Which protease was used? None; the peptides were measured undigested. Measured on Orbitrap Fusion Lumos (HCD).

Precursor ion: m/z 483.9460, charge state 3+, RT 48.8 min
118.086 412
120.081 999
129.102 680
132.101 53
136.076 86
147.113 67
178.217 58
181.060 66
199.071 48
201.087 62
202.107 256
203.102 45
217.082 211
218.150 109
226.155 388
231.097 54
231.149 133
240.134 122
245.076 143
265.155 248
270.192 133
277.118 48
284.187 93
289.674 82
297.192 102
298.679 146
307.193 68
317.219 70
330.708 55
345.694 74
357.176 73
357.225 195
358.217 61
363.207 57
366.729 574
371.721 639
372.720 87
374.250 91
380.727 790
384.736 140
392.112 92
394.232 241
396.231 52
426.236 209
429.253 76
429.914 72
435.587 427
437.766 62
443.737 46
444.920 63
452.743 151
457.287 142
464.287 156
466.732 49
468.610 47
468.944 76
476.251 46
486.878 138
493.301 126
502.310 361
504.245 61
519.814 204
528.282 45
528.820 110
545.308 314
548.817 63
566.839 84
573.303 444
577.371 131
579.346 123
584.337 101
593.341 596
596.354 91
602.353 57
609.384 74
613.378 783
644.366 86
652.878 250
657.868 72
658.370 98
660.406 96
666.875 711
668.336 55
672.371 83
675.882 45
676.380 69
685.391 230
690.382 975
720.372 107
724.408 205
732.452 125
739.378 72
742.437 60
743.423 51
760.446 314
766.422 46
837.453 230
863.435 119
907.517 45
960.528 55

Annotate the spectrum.
118.086 y(1) +V
265.155 y(2) +F
690.382 y(6)
345.694 y(6)^2
837.453 y(7) +F
270.192 b(2) +RL
357.225 b(3) +S
613.378 b(5) +QK
307.193 b(5)^2
760.446 b(6) +F
380.727 b(6)^2
429.253 b(7)^2 +P
493.301 b(8)^2 +K
528.820 b(9)^2 +A
666.875 b(11)^2 +EF
672.371 y(6)-H2O
596.354 b(5)-NH3
298.679 b(5)-NH3^2
742.437 b(6)-H2O
743.423 b(6)-NH3
371.721 b(6)-H2O^2
519.814 b(9)-H2O^2
584.337 b(10)-H2O^2
657.868 b(11)-H2O^2
732.452 a(6)
201.087 int AE
226.155 int PK
277.118 int EF
297.192 int PKA
426.236 int PKAE
476.251 int KAEF
573.303 int PKAEF
120.081 imm F
658.370 b(11)-H2O^2 iso1

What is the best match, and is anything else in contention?
RLSQKFPKAEFV
Est. probability: 0.99
Also possible: none in contention

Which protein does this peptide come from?
Albumin (ALB, P02769, Bos taurus), residues 241 to 252.

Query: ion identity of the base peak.
The ion at m/z 120.081 is imm F, corresponding to the immonium ion of phenylalanine.